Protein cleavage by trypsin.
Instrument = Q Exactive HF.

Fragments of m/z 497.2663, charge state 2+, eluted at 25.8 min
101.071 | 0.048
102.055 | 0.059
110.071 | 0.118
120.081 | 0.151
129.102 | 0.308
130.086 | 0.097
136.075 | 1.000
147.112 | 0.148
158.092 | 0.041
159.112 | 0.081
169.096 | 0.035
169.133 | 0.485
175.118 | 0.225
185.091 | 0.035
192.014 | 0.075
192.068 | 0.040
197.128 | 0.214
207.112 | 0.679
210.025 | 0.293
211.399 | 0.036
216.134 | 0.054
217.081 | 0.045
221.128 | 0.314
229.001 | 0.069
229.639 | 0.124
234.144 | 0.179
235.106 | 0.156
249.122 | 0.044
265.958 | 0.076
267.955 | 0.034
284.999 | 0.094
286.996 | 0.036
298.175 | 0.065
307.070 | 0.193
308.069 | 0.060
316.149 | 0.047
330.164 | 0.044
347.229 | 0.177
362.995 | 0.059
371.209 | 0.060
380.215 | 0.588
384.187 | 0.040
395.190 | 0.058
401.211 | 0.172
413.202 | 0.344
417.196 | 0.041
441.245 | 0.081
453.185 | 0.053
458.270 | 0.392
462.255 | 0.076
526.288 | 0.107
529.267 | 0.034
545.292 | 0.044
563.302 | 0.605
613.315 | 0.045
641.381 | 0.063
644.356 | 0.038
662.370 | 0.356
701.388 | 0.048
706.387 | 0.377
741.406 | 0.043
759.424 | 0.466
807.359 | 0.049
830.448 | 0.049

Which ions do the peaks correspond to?
y1 +K 147.112, y2 +S 234.144, y3 +I 347.229, y4 +D 462.255, y5 +T 563.302, y6 +V 662.370, y7 +P 759.424, y7++ 380.215, b2 +YA 235.106, y1-H2O 129.102, y1-NH3 130.086, y2-H2O 216.134, y5-H2O 545.292, y6-H2O 644.356, y7-H2O 741.406, y7-H2O++ 371.209, a2 207.112, int. AP 169.096, int. PV-CO 169.133, int. PV 197.128, int. TD 217.081, int. PVT 298.175, int. VTD 316.149, int. TDI 330.164, int. PVTD 413.202, int. TDIS 417.196, int. PVTDI 526.288, int. PVTDIS 613.315, immonium Y 136.075

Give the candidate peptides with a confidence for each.
YAPVTDISK [0.99]